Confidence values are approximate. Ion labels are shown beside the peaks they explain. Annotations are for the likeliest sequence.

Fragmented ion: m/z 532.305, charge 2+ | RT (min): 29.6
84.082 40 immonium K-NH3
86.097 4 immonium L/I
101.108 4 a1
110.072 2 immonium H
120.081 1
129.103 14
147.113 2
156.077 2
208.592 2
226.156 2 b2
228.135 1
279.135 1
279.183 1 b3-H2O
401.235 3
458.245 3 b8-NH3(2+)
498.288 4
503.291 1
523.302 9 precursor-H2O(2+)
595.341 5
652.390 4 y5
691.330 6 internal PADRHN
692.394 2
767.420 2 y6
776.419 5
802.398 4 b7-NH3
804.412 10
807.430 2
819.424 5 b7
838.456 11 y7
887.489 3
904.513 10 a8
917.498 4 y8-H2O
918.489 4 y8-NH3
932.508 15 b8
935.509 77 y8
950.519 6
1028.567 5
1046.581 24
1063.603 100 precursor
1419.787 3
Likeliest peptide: KPADRHNLL (almost certain)
Mods: none; Chemical formula: C46H78N16O13; Cleavages seen: 6 of 8; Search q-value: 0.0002; Source protein: Endoplasmic reticulum mannosyl-oligosaccharide 1,2-alpha-mannosidase (MAN1B1, Q9UKM7); Protein's organism: Homo sapiens; Observed mass: 1062.595 Da; Residues whose order the peaks leave open: R5-N7

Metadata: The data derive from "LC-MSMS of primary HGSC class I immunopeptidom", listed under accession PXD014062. Source organism: Homo sapiens. Experimental condition: material: ovarian tumor tissue; clinical group: high-grade serous ovarian carcinoma; extract: MHC class I immunoprecipitated peptides (W6/32). No protease was added before measurement. The measurements were made on Q Exactive HF.